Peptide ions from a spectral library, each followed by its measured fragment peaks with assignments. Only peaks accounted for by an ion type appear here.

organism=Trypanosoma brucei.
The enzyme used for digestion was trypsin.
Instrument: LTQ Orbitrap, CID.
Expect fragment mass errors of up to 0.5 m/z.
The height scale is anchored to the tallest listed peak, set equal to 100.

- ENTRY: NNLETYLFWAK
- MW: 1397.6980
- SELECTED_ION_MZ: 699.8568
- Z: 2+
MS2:
928.53:100.0 [y7]
1057.56:92.7 [y8]
1170.70:34.9 [y9]
342.23:27.5 [b3]
572.35:27.2 [b5]
551.49:26.1 [y4]
404.35:19.3 [y3]
1181.50:17.4 [b9]
//
Estimated probability: 0.99

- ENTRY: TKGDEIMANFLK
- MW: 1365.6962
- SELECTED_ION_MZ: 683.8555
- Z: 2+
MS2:
1137.51:100.0 [y10]
674.74:44.0 [p-H2O(2+)]
723.44:26.8 [y6]
836.54:25.4 [y7]
1220.54:24.0 [b11]
644.41:23.9 [b6]
965.70:17.2 [y8]
592.28:16.4 [y5]
402.20:16.1 [b4]
846.62:11.5 [b8]
521.38:10.2 [y4]
531.42:9.8 [b5]
775.51:9.5 [b7]
230.18:9.2 [b2]
837.60:8.4 [y7 M+1]
//
Estimated probability: 0.99

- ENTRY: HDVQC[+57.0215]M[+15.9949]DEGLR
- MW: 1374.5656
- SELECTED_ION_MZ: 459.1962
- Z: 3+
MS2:
589.55:100.0 [y5]
451.57:89.4 [b7(2+)]
352.28:69.2 [b3]
480.27:35.9 [b4]
474.46:19.9 [y4]
288.24:19.0 [y2]
//
Estimated probability: 0.99

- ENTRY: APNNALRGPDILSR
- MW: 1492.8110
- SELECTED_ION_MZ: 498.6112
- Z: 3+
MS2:
663.73:100.0 [y12(2+)]
514.13:54.5 [y9(2+)]
606.77:40.7 [y11(2+)]
549.49:23.7 [y10(2+)]
457.60:23.0 [y8(2+)]
442.63:15.1 [y12(3+)]
375.26:7.8 [y3]
397.26:7.0 [b4]
700.41:5.1 [y6]
262.17:5.1 [y2]
//
Estimated probability: 0.99